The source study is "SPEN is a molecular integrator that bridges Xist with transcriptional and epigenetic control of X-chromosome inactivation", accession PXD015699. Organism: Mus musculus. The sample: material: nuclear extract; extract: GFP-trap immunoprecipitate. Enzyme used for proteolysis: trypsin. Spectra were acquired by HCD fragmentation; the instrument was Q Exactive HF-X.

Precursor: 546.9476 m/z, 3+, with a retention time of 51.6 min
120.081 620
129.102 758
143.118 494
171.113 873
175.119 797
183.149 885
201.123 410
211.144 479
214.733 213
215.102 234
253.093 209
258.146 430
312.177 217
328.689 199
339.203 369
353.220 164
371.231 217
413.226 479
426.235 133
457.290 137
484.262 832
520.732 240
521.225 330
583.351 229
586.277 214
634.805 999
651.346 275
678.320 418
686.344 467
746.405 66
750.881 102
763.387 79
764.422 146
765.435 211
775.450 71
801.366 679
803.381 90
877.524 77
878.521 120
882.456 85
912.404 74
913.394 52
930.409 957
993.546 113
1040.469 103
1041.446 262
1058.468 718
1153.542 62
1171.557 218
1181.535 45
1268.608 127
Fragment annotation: y1 +R (175.119), y2 +H (312.177), y3 +T (413.226), y4 +A (484.262), y6 +CV (686.344), y7 +D (801.366), y8 +E (930.409), y9 +Q (1058.468), y10 +L (1171.557), y10^2+ (586.277), y11 +P (1268.608), y11^2+ (634.805), y12^2+ +S (678.320), b2 +LG (171.113), b4 +LS (371.231), y8-H2O (912.404), y8-NH3 (913.394), y9-H2O (1040.469), y9-NH3 (1041.446), y9-H2O^2+ (520.732), y9-NH3^2+ (521.225), y10-H2O (1153.542), b4-H2O (353.220), a2 (143.118), internal PL-CO (183.149), internal LS (201.123), internal PL (211.144), internal GLS (258.146), internal PLQ (339.203), internal SPLQ (426.235)
Best hit: LGLSPLQEDCVATHR, 0.99
Modifications: none
Theoretical neutral mass: 1637.8195 Da
Bonds covered: 12 of 14
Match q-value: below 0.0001